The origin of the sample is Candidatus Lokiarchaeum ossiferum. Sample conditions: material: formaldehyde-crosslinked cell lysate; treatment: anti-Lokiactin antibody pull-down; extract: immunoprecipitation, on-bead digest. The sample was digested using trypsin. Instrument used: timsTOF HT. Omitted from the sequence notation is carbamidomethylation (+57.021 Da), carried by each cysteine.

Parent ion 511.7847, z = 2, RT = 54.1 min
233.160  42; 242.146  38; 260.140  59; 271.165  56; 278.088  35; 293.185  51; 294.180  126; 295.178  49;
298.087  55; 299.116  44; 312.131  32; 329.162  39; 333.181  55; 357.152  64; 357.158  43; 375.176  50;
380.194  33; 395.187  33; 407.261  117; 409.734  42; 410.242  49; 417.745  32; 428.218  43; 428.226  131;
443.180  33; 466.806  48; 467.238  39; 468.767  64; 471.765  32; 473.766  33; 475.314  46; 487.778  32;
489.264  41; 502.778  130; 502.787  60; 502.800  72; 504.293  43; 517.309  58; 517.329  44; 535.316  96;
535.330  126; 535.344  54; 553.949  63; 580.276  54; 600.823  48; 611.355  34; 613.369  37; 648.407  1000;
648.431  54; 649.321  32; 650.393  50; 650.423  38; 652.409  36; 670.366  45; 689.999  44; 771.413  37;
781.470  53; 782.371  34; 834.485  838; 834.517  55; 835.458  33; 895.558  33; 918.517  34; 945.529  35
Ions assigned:
294.180  y2
357.158  b3-H2O
407.261  y3
417.745  y6^2
428.226  int. WIQ
502.778  precursor-H2O^2
517.309  y4-H2O
535.330  y4
648.407  y5
834.485  y6
918.517  y7-NH3
ID: STWIQLFK (confidence 0.99)
PTMs: none | Chemical formula: C50H75N11O12 | Monoisotopic mass: 1021.5597 Da | Mass error: -4.7 ppm | Explained intensity: 52% | Backbone bonds with an ion: 5 of 7 | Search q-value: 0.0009 | Source protein: C2H2-type domain-containing protein (NEF87_004810, A0ABY6HYD7) | Organism: Candidatus Lokiarchaeum